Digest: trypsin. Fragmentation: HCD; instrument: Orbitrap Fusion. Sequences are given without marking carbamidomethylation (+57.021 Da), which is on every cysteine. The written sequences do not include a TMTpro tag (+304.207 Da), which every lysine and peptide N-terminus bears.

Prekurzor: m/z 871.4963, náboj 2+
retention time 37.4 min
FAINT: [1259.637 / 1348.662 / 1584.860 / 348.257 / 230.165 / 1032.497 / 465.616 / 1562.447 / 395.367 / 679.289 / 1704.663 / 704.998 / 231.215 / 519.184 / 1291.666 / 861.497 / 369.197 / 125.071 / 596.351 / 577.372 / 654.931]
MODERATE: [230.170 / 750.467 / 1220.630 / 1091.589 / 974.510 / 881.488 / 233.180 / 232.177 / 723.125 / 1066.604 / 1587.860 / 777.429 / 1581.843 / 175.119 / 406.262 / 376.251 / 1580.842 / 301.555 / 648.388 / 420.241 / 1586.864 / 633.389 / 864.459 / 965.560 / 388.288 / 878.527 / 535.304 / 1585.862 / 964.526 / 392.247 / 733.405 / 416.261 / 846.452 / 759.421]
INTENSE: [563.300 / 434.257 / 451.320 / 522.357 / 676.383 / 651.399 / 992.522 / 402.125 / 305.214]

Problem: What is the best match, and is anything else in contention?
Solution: {"EEITSQVEAK": "99%"}

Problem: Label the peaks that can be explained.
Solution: cleaved tag = 305.214, a1+ = 406.262, b1+ = 434.257, y1+ = 451.320, y2+ = 522.357, a2+ = 535.304, b2+ = 563.300, y3-H2O+ = 633.389, a3+ = 648.388, y3+ = 651.399, b3+ = 676.383, y4+ = 750.467, b4-H2O+ = 759.421, b4+ = 777.429, b5-H2O+ = 846.452, y5-NH3+ = 861.497, b5+ = 864.459, y5+ = 878.527, a6+ = 964.526, y6+ = 965.560, b6-H2O+ = 974.510, b6+ = 992.522, y7+ = 1066.604, b7+ = 1091.589, b8+ = 1220.630, b9+ = 1291.666

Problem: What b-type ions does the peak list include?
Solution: b1, b2, b3, b4, b5, b6, b7, b8 and b9.

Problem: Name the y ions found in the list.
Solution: y1, y2, y3, y4, y5, y6 and y7.